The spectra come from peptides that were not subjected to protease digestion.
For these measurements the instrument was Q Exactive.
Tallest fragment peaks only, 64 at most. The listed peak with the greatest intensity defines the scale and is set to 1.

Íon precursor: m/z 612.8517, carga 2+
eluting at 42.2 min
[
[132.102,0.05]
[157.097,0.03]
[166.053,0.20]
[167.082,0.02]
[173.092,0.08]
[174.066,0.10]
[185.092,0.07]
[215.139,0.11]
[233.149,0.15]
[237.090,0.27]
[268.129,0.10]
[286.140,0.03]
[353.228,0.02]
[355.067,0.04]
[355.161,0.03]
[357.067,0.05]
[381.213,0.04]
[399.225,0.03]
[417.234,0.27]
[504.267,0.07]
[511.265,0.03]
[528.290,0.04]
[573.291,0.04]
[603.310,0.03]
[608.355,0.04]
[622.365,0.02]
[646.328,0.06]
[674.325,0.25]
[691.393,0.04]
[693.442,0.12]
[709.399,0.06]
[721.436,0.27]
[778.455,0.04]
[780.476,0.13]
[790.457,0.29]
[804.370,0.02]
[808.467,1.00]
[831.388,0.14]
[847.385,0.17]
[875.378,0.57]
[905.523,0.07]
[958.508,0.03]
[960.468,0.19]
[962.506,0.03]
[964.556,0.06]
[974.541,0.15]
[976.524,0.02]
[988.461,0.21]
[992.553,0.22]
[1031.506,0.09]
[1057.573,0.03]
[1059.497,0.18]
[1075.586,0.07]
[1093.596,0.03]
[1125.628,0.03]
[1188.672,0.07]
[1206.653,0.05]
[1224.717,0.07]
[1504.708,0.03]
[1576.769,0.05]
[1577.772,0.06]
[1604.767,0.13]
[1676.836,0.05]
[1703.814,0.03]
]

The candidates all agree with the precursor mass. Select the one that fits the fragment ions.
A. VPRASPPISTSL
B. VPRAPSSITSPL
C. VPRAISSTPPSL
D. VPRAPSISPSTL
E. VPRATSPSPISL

VPRAPSISPSTL, candidate D. Totals of matched b and y ions: 6 for A, 7 for B, 4 for C, 12 for D and 5 for E.

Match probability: 0.99
Peak identities: 808.467 is b8 | 790.457 is b8-18 | 721.436 is b7 | 417.234 is y4 | 992.553 is b10 | 233.149 is y2 | 974.541 is b10-18 | 780.476 is a8 | 693.442 is a7 | 215.139 is y2-18 | 268.129 is int PST-18 | 905.523 is b9 | 1075.586 is b11-18 | 185.092 is int PS | 504.267 is y5 | 964.556 is a10 | 132.102 is y1 | 608.355 is b6 | 399.225 is y4-18 | 157.097 is int PS-28 | 286.140 is int PST | 1125.628 is y11 | 1093.596 is b11 | 622.365 is int PRAPSI | 167.082 is int PS-18 | 353.228 is b3